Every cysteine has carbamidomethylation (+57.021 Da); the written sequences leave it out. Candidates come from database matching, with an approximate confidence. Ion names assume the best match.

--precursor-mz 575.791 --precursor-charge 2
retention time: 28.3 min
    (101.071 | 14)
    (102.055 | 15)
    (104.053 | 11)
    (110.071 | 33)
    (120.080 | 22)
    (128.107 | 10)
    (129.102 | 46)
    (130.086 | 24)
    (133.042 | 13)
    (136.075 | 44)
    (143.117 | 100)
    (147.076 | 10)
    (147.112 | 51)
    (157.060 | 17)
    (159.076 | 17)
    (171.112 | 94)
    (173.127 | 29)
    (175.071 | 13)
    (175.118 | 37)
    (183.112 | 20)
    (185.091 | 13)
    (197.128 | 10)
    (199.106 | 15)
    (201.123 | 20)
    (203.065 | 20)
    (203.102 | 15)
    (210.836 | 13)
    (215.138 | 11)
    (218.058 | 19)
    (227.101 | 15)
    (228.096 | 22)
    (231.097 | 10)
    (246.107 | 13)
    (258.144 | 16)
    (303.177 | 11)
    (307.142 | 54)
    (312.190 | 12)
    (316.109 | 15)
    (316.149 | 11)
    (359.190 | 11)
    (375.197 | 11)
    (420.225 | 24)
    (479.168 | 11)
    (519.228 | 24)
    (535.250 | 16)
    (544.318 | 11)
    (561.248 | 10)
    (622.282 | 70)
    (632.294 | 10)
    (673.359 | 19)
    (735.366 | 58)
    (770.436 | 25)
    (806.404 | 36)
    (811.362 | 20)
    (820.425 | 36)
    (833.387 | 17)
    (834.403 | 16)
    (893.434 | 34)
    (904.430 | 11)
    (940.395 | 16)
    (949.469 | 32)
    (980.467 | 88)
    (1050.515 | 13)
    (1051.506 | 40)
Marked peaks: 147.11 -> y1, 307.14 -> y2, 420.23 -> y3, 535.25 -> y4, 622.28 -> y5, 735.37 -> y6, 806.40 -> y7, 893.43 -> y8, 980.47 -> y9, 1051.51 -> y10, 171.11 -> b2, 258.14 -> b3, 129.10 -> y1-H2O, 130.09 -> y1-NH3, 143.12 -> a2, 147.08 -> SS-CO internal, 157.06 -> SS-H2O internal, 159.08 -> AS internal, 173.13 -> LS-CO internal, 175.07 -> SS internal, 183.11 -> LS-H2O internal, 201.12 -> LS internal, 203.07 -> SD internal, 228.10 -> ASS-H2O internal, 246.11 -> ASS internal, 316.15 -> LSD internal, 359.19 -> SSAL internal, 133.04 -> Imm-C(cam)
Assignment: VASSALSDICK
ID confidence: firm, 99%
PTMs: only the fixed ones | Intensity explained: 61% | Protein match: Sperm-associated antigen 6 (LOC116290057, A0A6P8HJY2) | Residues: 186-196 | Order taken from the database: none

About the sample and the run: The sample was prepared from Actinia fragacea. The sample: extract: SDT buffer protein extract, trypsin digest. The digestion used trypsin. The peptide ions were fragmented by HCD; the mass spectrometer was Q Exactive HF.